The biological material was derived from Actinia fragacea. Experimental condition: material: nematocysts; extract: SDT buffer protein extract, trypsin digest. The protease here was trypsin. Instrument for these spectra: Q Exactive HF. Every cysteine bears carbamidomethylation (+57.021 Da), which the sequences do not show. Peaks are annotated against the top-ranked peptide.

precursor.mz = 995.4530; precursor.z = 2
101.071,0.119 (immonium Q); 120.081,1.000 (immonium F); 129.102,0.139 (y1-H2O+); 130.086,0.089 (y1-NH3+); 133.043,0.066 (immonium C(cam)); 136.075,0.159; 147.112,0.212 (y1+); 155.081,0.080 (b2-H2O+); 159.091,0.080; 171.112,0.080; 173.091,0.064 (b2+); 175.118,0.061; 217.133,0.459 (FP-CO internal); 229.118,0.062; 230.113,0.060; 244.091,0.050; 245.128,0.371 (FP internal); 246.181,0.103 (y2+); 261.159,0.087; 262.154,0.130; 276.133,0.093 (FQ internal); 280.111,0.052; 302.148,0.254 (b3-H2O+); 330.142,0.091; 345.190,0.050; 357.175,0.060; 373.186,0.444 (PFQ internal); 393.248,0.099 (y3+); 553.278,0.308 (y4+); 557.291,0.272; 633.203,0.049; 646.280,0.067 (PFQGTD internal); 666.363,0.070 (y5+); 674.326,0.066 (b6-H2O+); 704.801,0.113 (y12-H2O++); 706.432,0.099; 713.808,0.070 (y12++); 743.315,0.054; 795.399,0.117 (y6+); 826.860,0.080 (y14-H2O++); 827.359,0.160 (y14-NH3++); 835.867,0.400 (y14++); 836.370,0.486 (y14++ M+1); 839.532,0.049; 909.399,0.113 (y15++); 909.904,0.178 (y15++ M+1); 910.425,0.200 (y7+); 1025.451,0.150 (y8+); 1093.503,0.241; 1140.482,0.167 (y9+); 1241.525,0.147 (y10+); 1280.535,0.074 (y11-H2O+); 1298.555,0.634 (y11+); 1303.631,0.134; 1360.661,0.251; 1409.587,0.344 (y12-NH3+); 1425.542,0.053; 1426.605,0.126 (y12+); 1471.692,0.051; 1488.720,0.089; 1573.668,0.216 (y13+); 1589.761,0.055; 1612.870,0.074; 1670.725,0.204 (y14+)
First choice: ATFPFQGTDDDEICFVK, 0.99
Mods: only the fixed ones; Chemical formula: C89H128N20O30S; Precursor mass error: +4.4 ppm; Matched intensity: 76%; Bonds covered: 15 of 16; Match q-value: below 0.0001; Protein match: Rho guanine nucleotide exchange factor 7-like isoform X1 (LOC116303476, A0A6P8IPT7); Position in protein: 163-179; Stretches of unproven order: A1-T2